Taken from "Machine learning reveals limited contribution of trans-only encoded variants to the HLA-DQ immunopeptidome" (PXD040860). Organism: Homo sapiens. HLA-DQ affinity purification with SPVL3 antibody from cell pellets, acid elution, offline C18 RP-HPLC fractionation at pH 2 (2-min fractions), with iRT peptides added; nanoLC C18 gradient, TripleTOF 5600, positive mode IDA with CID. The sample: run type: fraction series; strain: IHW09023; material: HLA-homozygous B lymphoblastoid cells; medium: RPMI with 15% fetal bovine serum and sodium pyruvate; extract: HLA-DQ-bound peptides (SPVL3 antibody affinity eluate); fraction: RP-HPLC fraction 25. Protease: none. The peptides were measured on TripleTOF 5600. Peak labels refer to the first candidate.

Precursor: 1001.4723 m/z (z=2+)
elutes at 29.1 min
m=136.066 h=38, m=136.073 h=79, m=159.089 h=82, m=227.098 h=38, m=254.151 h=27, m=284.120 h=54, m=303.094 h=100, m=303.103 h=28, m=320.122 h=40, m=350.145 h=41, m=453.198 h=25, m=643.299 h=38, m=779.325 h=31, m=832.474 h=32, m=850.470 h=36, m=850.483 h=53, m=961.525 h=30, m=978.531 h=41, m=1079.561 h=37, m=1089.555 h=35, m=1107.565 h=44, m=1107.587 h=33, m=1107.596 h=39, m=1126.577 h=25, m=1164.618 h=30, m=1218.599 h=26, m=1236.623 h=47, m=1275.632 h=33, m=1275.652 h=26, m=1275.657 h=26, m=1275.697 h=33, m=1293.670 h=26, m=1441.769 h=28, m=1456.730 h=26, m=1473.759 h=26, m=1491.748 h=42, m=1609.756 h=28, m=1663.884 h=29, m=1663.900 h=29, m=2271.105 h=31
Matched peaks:
* 320.122 = y2+ +WD
* 227.098 = b2+ +EP
* 850.470 = b7+
* 1107.565 = b9+ +EQ
* 1236.623 = b10+ +E
* 1293.670 = b11+ +G
* 832.474 = b7-H2O+
* 961.525 = b8-H2O+
* 1089.555 = b9-H2O+
* 1218.599 = b10-H2O+
* 1275.632 = b11-H2O+
* 1079.561 = a9+
* 136.073 = immonium Y
* 159.089 = immonium W
Candidates, best first: {"EPRAPWIEQEGPEYWD": "good"}
Formula: C92H124N22O29; Mass error: +19.8 ppm; Intensity explained: 39%; Bonds covered: 6 of 15; Order taken from the database: E1-P2, R3-I7, E8-Q9, P12-Y14, W15-D16